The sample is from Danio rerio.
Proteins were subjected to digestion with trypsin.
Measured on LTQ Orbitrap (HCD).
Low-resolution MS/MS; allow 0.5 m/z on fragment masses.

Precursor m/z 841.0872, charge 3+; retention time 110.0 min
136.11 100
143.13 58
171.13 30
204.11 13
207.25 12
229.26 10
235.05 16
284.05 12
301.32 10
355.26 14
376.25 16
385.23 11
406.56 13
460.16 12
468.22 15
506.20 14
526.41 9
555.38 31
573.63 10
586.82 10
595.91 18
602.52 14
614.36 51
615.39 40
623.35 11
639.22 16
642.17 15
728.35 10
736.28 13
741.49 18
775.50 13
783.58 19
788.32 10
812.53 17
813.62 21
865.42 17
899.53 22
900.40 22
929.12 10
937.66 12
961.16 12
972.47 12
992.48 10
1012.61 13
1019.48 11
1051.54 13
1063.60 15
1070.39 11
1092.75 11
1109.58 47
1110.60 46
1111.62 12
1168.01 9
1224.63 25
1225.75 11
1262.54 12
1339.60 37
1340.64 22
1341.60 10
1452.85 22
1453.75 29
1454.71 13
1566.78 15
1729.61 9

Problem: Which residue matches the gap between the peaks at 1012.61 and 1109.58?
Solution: Gap: 96.97 | Match: proline (P) | Residue mass: 97.05

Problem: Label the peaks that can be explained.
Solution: {"204.11": "y2", "642.17": "y6", "741.49": "y7", "812.53": "y8", "899.53": "y9", "1012.61": "y10", "1109.58": "y11", "555.38": "y11²⁺", "1224.63": "y12", "1339.60": "y13", "1452.85": "y14", "783.58": "y15²⁺", "865.42": "y16²⁺", "972.47": "y18²⁺", "171.13": "b2", "775.50": "b8-H2O", "143.13": "a2", "136.11": "Y immonium", "1340.64": "y13 iso1"}

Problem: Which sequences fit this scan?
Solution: AVYSSADVYLLDDPLSAVDSHVGK
P(correct): 99%

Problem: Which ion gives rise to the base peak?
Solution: The signal at m/z 136.11 is annotated Y immonium: the immonium ion of tyrosine.

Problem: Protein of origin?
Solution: Canalicular multispecific organic anion transporter 1 (abcc2, F1DB26), residues 793 to 816.